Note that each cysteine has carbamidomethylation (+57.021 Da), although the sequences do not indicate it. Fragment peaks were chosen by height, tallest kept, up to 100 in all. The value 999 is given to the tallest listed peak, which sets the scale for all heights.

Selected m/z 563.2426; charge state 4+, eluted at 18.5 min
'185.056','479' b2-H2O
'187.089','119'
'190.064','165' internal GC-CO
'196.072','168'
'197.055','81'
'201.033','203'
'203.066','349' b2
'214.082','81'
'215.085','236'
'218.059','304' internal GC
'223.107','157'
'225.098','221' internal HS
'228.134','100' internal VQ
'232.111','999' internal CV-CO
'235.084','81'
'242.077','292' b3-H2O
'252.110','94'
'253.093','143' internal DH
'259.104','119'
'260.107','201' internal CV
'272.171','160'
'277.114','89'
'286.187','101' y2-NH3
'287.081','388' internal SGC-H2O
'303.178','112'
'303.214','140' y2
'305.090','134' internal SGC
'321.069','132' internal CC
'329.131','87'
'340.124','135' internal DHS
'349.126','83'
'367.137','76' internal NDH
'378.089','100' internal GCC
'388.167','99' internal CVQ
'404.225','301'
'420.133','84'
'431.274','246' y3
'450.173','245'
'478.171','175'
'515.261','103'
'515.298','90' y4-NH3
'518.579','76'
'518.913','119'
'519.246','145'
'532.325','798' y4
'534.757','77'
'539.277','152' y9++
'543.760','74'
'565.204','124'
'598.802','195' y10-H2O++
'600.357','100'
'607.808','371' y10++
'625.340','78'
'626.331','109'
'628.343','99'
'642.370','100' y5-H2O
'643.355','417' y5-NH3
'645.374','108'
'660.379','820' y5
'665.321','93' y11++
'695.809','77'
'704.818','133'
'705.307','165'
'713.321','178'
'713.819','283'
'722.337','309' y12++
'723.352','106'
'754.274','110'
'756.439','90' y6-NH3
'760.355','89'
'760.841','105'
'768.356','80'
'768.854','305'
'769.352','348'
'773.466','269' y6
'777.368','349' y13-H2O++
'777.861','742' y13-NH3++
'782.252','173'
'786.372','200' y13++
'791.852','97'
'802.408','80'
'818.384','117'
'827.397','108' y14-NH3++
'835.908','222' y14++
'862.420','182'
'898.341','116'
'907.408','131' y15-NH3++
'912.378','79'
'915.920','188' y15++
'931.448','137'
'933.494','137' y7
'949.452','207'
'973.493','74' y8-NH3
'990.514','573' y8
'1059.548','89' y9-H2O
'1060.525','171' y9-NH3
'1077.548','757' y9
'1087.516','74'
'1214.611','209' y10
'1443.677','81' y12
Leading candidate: DSGCCVQNDHSGCIQTQRK
Confidence: 0.99
Calculated mass: 2248.9372 Da | Cleavages seen: 15 of 18 | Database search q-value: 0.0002 | Precursor neutral mass: 2248.941 Da | Residues whose order the peaks leave open: D1-S2, G3-C4, R18-K19

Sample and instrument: Sample from Homo sapiens. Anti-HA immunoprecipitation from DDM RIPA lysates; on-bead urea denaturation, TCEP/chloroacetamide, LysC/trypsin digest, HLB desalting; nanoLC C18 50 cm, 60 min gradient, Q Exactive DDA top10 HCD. Conditions of this sample: material: cells (anti-HA immunoprecipitate); genotype: HA-iRhom2 wild type; treatment: KRAS G12V expression; medium: DMEM high glucose with 10% FBS; extract: anti-HA pull-down, on-bead tryptic digest. The peptides result from digestion with trypsin. Spectra were acquired by HCD fragmentation; the instrument was Q Exactive.